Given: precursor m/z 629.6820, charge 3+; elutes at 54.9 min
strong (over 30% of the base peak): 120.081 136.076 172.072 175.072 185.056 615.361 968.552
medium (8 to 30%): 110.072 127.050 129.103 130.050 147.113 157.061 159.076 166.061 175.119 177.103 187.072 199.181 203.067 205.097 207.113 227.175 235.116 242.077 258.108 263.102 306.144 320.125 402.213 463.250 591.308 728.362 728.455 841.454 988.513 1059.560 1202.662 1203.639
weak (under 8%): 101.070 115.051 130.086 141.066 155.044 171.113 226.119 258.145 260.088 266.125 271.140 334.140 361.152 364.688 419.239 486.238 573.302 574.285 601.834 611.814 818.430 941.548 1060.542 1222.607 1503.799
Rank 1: GNVLGLMPHPENNIIIR
ID confidence: 0.90
Modified residues: none | Formula: C83H139N25O23S | Mass error: +2.4 ppm | Share of listed intensity explained: 17% | Backbone bonds with an ion: 6 of 16 | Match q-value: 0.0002 | Source protein: Phosphoribosylformylglycinamidine synthetase I (purQ, S5ZQR7) | Residues: 225-241 | Measured neutral mass: 1886.024 Da
Assigned peaks: 968.55 (y8) | 172.07 (b2) | 110.07 (imm. H) | 1202.66 (y10) | 175.12 (y1) | 271.14 (b3) | 155.04 (b2-NH3) | 601.83 (y10²⁺) | 1503.80 (y13)
Likely co-fragmented peptide: DSGFDAAYAFIHQTSQK/3 at m/z 629.30, with 147.11 (y1) | 203.07 (b2) | 260.09 (b3) | 463.25 (y4) | 591.31 (y5) | 841.45 (y7) | 1059.56 (y9)

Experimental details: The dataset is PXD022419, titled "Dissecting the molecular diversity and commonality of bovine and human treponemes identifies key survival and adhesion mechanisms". Recorded for this sample: organism: Treponema pedis; material: cell pellet. Protease used: trypsin. Data were collected on Q Exactive.